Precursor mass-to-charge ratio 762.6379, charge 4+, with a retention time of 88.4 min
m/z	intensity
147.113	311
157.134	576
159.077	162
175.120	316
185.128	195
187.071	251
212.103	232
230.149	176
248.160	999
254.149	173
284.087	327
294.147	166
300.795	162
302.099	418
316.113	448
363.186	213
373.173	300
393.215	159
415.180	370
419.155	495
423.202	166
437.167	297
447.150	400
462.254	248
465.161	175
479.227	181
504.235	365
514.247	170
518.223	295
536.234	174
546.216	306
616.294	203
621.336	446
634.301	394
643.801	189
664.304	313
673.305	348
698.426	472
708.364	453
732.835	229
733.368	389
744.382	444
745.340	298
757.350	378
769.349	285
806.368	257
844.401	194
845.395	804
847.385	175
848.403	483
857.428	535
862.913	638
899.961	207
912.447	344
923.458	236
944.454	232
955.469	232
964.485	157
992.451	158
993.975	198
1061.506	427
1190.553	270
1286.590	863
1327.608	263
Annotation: y_1 (147.11), y_2 (248.16), y_4 (479.23), y_5 (616.29), y_6 (673.31), y_8 (845.40), y_8 2+ (423.20), y_9 (944.45), y_12 (1286.59), y_12 2+ (643.80), y_17 2+ (899.96), y_18 2+ (964.49), b_2 (185.13), b_6 (745.34), b_6 2+ (373.17), b_7 (844.40), b_8 2+ (504.24), y_2-H2O (230.15), y_18-H2O 2+ (955.47), a_2 (157.13)
Match: ALNDHH(cam)VYLEGTLLKPNMVTAGHAC(cam)TK
Est. probability: 35%
Alternative assignments: ALNDH(cam)HVYLEGTLLKPNMVTAGHAC(cam)TK (35%)
The site of the modification is ambiguous.
Measured neutral mass: 3046.522 Da

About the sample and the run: The sample material stems from Rattus norvegicus. Sample conditions: strain: Sprague-Dawley; material: liver; treatment: disulfiram; dose: 100 mg/kg body weight; medium: standard diet; time: 12 weeks. Proteins were proteolysed with trypsin. MS2 spectra: HCD, acquired on Q Exactive.